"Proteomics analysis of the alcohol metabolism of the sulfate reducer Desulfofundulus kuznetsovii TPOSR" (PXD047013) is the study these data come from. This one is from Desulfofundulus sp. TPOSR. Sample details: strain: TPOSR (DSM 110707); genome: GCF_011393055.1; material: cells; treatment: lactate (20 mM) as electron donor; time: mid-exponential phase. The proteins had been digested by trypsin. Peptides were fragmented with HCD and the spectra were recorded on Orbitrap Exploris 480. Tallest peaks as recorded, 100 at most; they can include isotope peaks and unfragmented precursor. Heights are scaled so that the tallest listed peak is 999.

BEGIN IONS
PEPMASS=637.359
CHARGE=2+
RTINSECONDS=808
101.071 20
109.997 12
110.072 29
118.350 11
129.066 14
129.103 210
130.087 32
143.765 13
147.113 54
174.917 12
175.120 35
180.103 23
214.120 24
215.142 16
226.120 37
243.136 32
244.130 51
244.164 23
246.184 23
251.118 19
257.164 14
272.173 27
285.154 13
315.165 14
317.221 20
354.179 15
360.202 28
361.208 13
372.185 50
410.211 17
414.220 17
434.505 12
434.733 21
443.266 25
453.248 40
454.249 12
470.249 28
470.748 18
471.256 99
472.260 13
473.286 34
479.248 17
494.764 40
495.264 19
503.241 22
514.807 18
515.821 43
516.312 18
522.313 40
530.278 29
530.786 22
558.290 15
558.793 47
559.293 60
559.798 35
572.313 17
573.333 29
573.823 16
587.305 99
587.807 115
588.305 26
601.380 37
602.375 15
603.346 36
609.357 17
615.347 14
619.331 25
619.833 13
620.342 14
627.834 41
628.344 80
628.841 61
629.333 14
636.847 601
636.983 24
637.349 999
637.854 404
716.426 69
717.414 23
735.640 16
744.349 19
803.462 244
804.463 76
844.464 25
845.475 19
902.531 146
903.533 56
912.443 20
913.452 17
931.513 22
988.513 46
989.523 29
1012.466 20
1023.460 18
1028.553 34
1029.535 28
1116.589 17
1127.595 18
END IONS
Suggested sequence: GADKVSINTAAVK
Conf.: 0.99
Modified residues: none; Elemental formula: C54H96N16O19; Calculated monoisotopic mass: 1272.7038 Da; Bond coverage: 9 of 12; Precursor neutral mass: 1272.703 Da; Order not fixed by the main ion series: G1-A2, N8-A10
Peaks accounted for: {"101.071": "a2", "129.066": "b2", "129.103": "y1-H2O", "130.087": "y1-NH3", "147.113": "y1", "244.130": "int DK", "246.184": "y2", "315.165": "int ADK", "317.221": "y3", "354.179": "b4-H2O", "372.185": "b4", "434.733": "b9-H2O++", "443.266": "a5", "453.248": "b5-H2O", "454.249": "b5-H2O iso1", "470.249": "b10-H2O++", "470.748": "b10-H2O++ iso1", "471.256": "b5", "472.260": "b5 iso1", "479.248": "b10++", "515.821": "y10++", "558.290": "b6", "573.333": "y11++", "603.346": "y6", "628.344": "precursor-H2O++", "628.841": "precursor-H2O++ iso1", "716.426": "y7", "803.462": "y8", "804.463": "y8 iso1", "902.531": "y9", "903.533": "y9 iso1", "1028.553": "b11", "1127.595": "b12"}